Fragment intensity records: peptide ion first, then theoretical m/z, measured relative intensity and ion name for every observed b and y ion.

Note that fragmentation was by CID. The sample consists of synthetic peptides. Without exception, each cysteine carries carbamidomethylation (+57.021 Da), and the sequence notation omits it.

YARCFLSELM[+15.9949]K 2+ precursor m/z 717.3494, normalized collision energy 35
235.108 2 [b2]
294.148 22 [y2]
312.157 1 [y5++]
391.209 11 [b3]
406.200 1 [b6++]
407.232 26 [y3]
442.233 1 [y7++]
514.237 12 [b8++]
522.249 3 [y8++]
536.275 10 [y4]
551.240 7 [b4]
570.779 25 [b9++]
600.299 12 [y9++]
623.307 29 [y5]
635.818 11 [y10++]
644.297 12 [b10++]
698.308 16 [b5]
736.391 11 [y6]
811.392 66 [b6]
883.459 8 [y7]
898.424 27 [b7]
1027.467 100 [b8]
1043.490 13 [y8]
1140.551 90 [b9]
1199.591 1 [y9]
1270.628 8 [y10]
1287.586 45 [b10]

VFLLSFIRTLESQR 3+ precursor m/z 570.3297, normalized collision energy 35
175.119 1 [y1]
247.144 12 [b2]
260.130 1 [y4++]
303.178 1 [y2]
360.228 8 [b3]
367.196 1 [y6++]
390.210 2 [y3]
445.246 4 [y7++]
473.312 4 [b4]
488.803 6 [b8++]
501.788 5 [y8++]
519.252 10 [y4]
539.326 5 [b9++]
560.344 2 [b5]
575.322 1 [y9++]
595.868 4 [b10++]
618.838 30 [y10++]
632.336 1 [y5]
660.390 3 [b11++]
675.380 33 [y11++]
707.413 2 [b6]
731.922 100 [y12++]
733.384 29 [y6]
767.935 1 [b13++]
805.457 9 [y13++]
820.497 1 [b7]
889.485 1 [y7]
976.598 1 [b8]
1077.646 1 [b9]
1190.730 1 [b10]
1236.670 1 [y10]

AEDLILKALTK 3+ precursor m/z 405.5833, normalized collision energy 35
147.113 1 [y1]
181.126 1 [y3++]
201.087 10 [b2]
216.644 1 [y4++]
248.160 1 [y2]
280.692 1 [y5++]
316.114 1 [b3]
337.234 2 [y6++]
361.245 2 [y3]
392.234 1 [b7++]
393.776 9 [y7++]
427.753 1 [b8++]
429.198 1 [b4]
432.282 2 [y4]
450.318 3 [y8++]
484.295 1 [b9++]
507.832 100 [y9++]
534.819 1 [b10++]
542.282 1 [b5]
560.377 1 [y5]
572.353 25 [y10++]
655.366 1 [b6]
673.461 2 [y6]
783.461 1 [b7]
786.545 1 [y7]
854.498 1 [b8]
899.629 1 [y8]
967.582 1 [b9]

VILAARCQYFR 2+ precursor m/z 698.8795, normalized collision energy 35
213.160 17 [b2]
322.187 11 [y2]
326.244 16 [b3]
387.174 1 [y5++]
397.281 10 [b4]
456.758 6 [b8++]
465.224 3 [y6++]
468.318 14 [b5]
485.251 16 [y3]
500.743 7 [y7++]
536.261 19 [y8++]
538.289 4 [b9++]
592.803 25 [y9++]
611.824 4 [b10++]
613.309 24 [y4]
624.419 39 [b6]
649.345 12 [y10++]
773.340 75 [y5]
784.450 12 [b7]
912.508 83 [b8]
929.441 5 [y6]
1000.478 3 [y7]
1071.515 4 [y8]
1075.572 52 [b9]
1184.599 3 [y9]
1222.640 100 [b10]

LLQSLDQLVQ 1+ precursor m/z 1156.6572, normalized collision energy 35
355.234 1 [b3]
442.266 1 [b4]
487.287 2 [y4]
555.350 3 [b5]
602.314 1 [y5]
670.377 8 [b6]
715.398 1 [y6]
798.436 12 [b7]
802.430 2 [y7]
911.520 50 [b8]
930.489 5 [y8]
1010.588 100 [b9]
1043.573 1 [y9]

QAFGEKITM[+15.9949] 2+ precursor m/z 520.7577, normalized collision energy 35
166.053 21 [y1]
200.103 11 [b2]
267.101 50 [y2]
319.165 1 [y5++]
331.169 2 [b6++]
347.171 13 [b3]
380.185 8 [y3]
404.193 1 [b4]
421.210 100 [y7++]
438.235 1 [b8++]
508.280 61 [y4]
533.235 2 [b5]
637.323 18 [y5]
661.330 1 [b6]
694.344 55 [y6]
774.414 7 [b7]
841.412 47 [y7]
875.462 12 [b8]
912.450 2 [y8]

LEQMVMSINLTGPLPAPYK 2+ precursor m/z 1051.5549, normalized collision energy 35
310.176 3 [y2]
371.193 3 [b3]
407.229 69 [y3]
472.266 3 [y9++]
478.266 4 [y4]
502.233 7 [b4]
575.319 32 [y5]
601.301 14 [b5]
642.372 8 [y12++]
688.403 4 [y6]
732.342 15 [b6]
751.408 3 [y14++]
785.456 39 [y7]
819.374 8 [b7]
842.477 100 [y8]
866.462 3 [y16++]
930.492 26 [y17++]
932.458 22 [b8]
943.525 46 [y9]
1056.609 7 [y10]
1159.585 31 [b10]
1170.652 67 [y11]
1260.633 42 [b11]
1283.736 13 [y12]
1317.654 12 [b12]
1370.768 73 [y13]
1414.707 2 [b13]
1501.808 29 [y14]
1527.791 31 [b14]
1600.877 16 [y15]
1695.881 88 [b16]
1731.917 5 [y16]
1859.976 8 [y17]
1955.997 13 [b18]
1989.018 1 [y18]

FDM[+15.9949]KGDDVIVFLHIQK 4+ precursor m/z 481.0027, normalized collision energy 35
147.113 2 [y1]
213.471 6 [y5+++]
262.494 1 [y6+++]
263.103 13 [b2]
263.161 13 [y4++]
275.171 2 [y2]
295.517 1 [y7+++]
298.131 1 [b5++]
319.703 5 [y5++]
333.211 8 [y8+++]
355.644 13 [b6++]
366.234 4 [y9+++]
388.255 11 [y3]
393.237 14 [y6++]
404.576 5 [y10+++]
410.138 2 [b3]
413.158 21 [b7++]
442.771 56 [y7++]
442.919 56 [y11+++]
461.926 4 [y12+++]
462.692 30 [b8++]
499.313 36 [y8++]
511.918 5 [b13+++]
519.234 9 [b9++]
525.314 17 [y4]
538.233 2 [b4]
548.847 17 [y9++]
549.613 4 [b14+++]
553.636 52 [y14+++]
568.768 7 [b10++]
592.299 100 [b15+++]
595.254 4 [b5]
606.361 13 [y10++]
638.398 14 [y5]
642.302 4 [b11++]
663.874 3 [y11++]
692.385 6 [y12++]
698.844 1 [b12++]
710.281 5 [b6]
756.433 6 [y13++]
767.374 4 [b13++]
785.467 19 [y6]
823.916 2 [b14++]
825.308 8 [b7]
884.535 7 [y7]
887.464 1 [y15++]
887.945 1 [b15++]
924.377 12 [b8]
997.619 1 [y8]
1037.461 2 [b9]
1096.688 1 [y9]
1136.529 1 [b10]

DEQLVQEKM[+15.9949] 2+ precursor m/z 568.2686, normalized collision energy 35
166.053 6 [y1]
245.077 11 [b2]
276.128 1 [y4++]
294.148 16 [y2]
325.663 1 [y5++]
373.135 29 [b3]
382.205 1 [y6++]
423.191 30 [y3]
446.234 24 [y7++]
486.219 49 [b4]
510.755 2 [y8++]
551.249 100 [y4]
585.288 50 [b5]
650.318 58 [y5]
713.346 20 [b6]
763.402 35 [y6]
842.389 30 [b7]
891.460 13 [y7]
970.484 31 [b8]

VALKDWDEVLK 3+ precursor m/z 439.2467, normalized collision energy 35
147.113 1 [y1]
171.113 8 [b2]
180.136 1 [y3++]
260.197 1 [y2]
264.163 1 [b5++]
284.197 1 [b3]
302.171 1 [y5++]
357.203 1 [b6++]
359.265 2 [y3]
395.211 1 [y6++]
412.292 1 [b4]
414.716 3 [b7++]
452.724 1 [y7++]
479.237 1 [b8++]
488.308 3 [y4]
516.772 5 [y8++]
527.319 1 [b5]
528.772 2 [b9++]
573.314 100 [y9++]
585.314 1 [b10++]
603.335 3 [y5]
608.832 56 [y10++]
713.398 1 [b6]
789.414 1 [y6]
828.425 1 [b7]
904.441 2 [y7]
957.468 1 [b8]
1032.536 1 [y8]
1056.536 1 [b9]

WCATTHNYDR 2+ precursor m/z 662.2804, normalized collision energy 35
290.146 6 [y2]
347.117 36 [b2]
352.659 17 [y5++]
379.158 5 [b6++]
403.183 2 [y6++]
436.179 18 [b7++]
453.209 13 [y3]
489.225 32 [y8++]
519.202 15 [b4]
567.252 31 [y4]
569.241 49 [y9++]
575.225 23 [b9++]
620.250 18 [b5]
704.311 19 [y5]
757.309 9 [b6]
805.359 20 [y6]
871.352 8 [b7]
906.406 20 [y7]
977.444 100 [y8]
1034.415 7 [b8]
1149.442 41 [b9]

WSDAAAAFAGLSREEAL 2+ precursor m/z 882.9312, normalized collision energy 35
274.119 1 [b2]
332.182 1 [y3]
389.146 2 [b3]
437.735 1 [y8++]
460.183 2 [b4]
461.224 3 [y4]
473.254 1 [y9++]
531.220 5 [b5]
546.788 2 [y10++]
582.306 1 [y11++]
602.257 9 [b6]
617.325 19 [y5]
653.344 7 [y13++]
673.294 13 [b7]
704.357 25 [y6]
717.344 14 [b14++]
746.376 11 [y15++]
781.865 63 [b15++]
817.384 100 [b16++]
817.441 100 [y7]
820.362 16 [b8]
874.463 31 [y8]
891.400 6 [b9]
945.500 29 [y9]
948.421 4 [b10]
1061.505 13 [b11]
1092.568 22 [y10]
1148.537 7 [b12]
1163.605 18 [y11]
1234.643 14 [y12]
1304.638 16 [b13]
1305.680 19 [y13]
1376.717 4 [y14]
1433.681 6 [b14]
1491.744 2 [y15]
1562.723 1 [b15]

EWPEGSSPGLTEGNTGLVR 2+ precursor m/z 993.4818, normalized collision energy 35
316.129 1 [b2]
387.271 1 [y3]
413.182 1 [b3]
444.293 1 [y4]
530.293 1 [y10++]
542.225 1 [b4]
545.341 1 [y5]
599.246 1 [b5]
607.330 1 [y12++]
659.383 1 [y6]
686.278 2 [b6]
694.362 1 [y14++]
716.405 6 [y7]
722.873 2 [y15++]
773.310 4 [b7]
787.394 2 [y16++]
835.921 100 [y17++]
845.448 5 [y8]
870.363 1 [b8]
927.384 1 [b9]
928.961 2 [y18++]
946.495 10 [y9]
1040.468 2 [b10]
1059.579 1 [y10]
1116.601 1 [y11]
1141.516 1 [b11]
1213.654 30 [y12]
1270.559 1 [b12]
1300.686 8 [y13]
1327.580 1 [b13]
1387.718 2 [y14]
1441.623 1 [b14]
1444.739 4 [y15]
1542.671 1 [b15]
1573.782 1 [y16]
1670.834 2 [y17]
1712.776 1 [b17]
1811.845 1 [b18]
1856.914 1 [y18]